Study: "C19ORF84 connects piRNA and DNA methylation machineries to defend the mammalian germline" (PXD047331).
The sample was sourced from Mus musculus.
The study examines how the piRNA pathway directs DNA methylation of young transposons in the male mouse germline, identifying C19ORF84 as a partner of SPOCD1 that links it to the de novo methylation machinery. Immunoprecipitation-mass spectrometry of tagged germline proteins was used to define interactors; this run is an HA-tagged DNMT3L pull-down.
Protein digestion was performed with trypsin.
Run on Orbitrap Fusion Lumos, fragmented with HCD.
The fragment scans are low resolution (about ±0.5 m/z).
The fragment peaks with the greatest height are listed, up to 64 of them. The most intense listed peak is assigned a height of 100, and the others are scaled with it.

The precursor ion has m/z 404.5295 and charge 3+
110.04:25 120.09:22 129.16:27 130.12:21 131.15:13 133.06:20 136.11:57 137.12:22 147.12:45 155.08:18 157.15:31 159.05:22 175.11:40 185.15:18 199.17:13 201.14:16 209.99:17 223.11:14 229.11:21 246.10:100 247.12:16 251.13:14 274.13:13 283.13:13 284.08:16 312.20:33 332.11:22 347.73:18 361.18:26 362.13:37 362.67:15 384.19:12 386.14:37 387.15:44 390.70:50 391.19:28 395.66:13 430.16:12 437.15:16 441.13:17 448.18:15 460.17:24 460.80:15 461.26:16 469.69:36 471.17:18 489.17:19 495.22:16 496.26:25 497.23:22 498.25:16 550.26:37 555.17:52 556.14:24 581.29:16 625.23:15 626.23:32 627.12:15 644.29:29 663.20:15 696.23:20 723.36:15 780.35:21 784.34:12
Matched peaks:
175.11	y1 +R
312.20	y2 +H
555.17	y4 +GW
626.23	y5 +A
723.36	y6 +P
362.13	y6^2
780.35	y7 +G
390.70	y7^2
441.13	y8^2 +T
469.69	y9^2 +G
274.13	b2 +C(cam)L
489.17	b5 +GTG
133.06	a1
246.10	a2
110.04	immonium H
159.05	immonium W
556.14	y4 iso1
627.12	y5 iso1
Putative peptide: C(cam)LGTGPAGWHR
Posterior probability: 99%
Formula: C52H78N18O14S; Mass error: +0.1 ppm; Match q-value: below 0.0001; Source protein: Dead end protein homolog 1 (Dnd1, Q6VY05); Residues the ladder does not order: C1-L2, G8-W9